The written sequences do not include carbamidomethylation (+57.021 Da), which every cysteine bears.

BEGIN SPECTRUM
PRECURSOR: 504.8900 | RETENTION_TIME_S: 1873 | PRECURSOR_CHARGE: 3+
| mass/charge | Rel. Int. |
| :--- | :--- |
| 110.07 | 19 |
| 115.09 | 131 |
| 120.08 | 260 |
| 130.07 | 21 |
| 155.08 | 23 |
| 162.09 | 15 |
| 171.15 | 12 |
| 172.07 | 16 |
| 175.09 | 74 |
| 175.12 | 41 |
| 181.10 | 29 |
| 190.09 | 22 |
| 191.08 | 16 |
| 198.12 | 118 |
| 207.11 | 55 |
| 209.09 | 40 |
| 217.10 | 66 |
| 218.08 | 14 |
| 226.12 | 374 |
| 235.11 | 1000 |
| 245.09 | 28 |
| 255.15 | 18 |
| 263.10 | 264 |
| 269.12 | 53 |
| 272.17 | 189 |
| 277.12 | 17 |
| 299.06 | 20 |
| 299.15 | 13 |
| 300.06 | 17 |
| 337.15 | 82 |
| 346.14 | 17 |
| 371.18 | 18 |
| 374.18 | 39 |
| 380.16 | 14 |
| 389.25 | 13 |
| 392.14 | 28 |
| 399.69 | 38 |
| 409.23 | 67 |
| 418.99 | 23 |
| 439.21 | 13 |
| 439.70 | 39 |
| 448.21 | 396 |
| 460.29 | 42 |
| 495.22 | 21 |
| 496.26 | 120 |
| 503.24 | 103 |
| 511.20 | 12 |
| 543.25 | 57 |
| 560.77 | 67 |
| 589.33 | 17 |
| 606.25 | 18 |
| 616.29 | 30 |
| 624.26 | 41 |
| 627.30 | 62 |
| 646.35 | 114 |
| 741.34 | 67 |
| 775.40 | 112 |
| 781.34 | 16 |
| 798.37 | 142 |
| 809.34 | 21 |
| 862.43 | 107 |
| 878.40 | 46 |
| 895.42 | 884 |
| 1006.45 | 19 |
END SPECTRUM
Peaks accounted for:
ion	m/z
y1 +R	175.12
y2 +P	272.17
y3 +H	409.23
y4 +S	496.26
y5 +M	627.30
y6 +N	741.34
y6^2	371.18
y7 +G	798.37
y7^2	399.69
y8 +P	895.42
y8^2	448.21
b2 +DF	263.10
b3 +E	392.14
y2-17	255.15
y7-17	781.34
y8-17	878.40
y8-18^2	439.21
y8-17^2	439.70
y9-18	1006.45
b2-18	245.09
a2	235.11
int. PG	155.08
int. PGN	269.12
int. FE	277.12
int. PQ(deam)PGN	495.22
int. PGNMSH	624.26
imm H	110.07
imm F	120.08
Peptide: DFEPQ(deam)PGNMSHPR (low) / DFEPQPGNMSHPR isolated at M+1 (low)
The extra dalton could be deamidation or an isotope peak.
Source protein: Ubiquitin carboxyl-terminal hydrolase 7 (USP7, Q93009) | Residues: 1062-1074

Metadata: Taxonomy: Homo sapiens. Protein digestion was performed with trypsin. The technique used to fragment the peptides was HCD.